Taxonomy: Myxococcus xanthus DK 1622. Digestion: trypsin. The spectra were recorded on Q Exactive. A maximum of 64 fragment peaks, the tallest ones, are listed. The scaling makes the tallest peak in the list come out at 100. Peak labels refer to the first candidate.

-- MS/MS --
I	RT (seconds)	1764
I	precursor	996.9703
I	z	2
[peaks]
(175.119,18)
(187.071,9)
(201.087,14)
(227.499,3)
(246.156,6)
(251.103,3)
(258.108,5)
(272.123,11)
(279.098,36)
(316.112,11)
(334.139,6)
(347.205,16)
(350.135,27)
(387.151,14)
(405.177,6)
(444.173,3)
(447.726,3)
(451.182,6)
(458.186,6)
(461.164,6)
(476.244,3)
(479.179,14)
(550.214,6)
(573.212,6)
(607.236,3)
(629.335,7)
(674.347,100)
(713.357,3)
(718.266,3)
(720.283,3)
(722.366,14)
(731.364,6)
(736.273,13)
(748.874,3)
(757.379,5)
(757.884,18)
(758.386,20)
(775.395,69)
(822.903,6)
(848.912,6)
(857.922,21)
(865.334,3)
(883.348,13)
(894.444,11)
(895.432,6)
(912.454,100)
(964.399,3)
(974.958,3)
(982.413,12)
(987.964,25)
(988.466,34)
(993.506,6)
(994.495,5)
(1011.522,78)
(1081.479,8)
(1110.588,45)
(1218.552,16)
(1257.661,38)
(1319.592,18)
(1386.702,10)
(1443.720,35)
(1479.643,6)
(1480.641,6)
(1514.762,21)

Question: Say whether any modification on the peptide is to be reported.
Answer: None to report.

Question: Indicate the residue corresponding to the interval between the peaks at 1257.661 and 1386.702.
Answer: Between the peaks lies a gap of 129.041, matching glutamate (E), for which the residue mass is 129.043.

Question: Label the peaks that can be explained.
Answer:
y1: 175.119
y2: 246.156
y3: 347.205
y4: 476.244
y6: 674.347
y7: 775.395
y8: 912.454
y9: 1011.522
y10: 1110.588
y11: 1257.661
y11 2+: 629.335
y12: 1386.702
y13: 1443.720
y13 2+: 722.366
y14: 1514.762
y14 2+: 757.884
y16 2+: 857.922
b2: 279.098
b3: 350.135
b4: 479.179
b5: 550.214
b6: 607.236
b7: 736.273
b8: 883.348
b9: 982.413
b10: 1081.479
b11: 1218.552
b12: 1319.592
y7-H2O: 757.379
y8-H2O: 894.444
y8-NH3: 895.432
y9-H2O: 993.506
y9-NH3: 994.495
y13-H2O 2+: 713.357
y14-H2O 2+: 748.874
y16-H2O 2+: 848.912
b4-H2O: 461.164
b7-H2O: 718.266
b8-H2O: 865.334
b9-H2O: 964.399
a2: 251.103
a4: 451.182
prec-H2O 2+: 987.964
internal DA: 187.071
internal AE: 201.087
internal EAG: 258.108
internal AEA: 272.123
internal DAE: 316.112
internal GEF: 334.139
internal DAEA: 387.151
internal AGEF: 405.177
y14 2+ isotope: 758.386
prec-H2O 2+ isotope: 988.466

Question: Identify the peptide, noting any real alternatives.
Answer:
1) YDAEAGEFVVHTPTETAR - 99%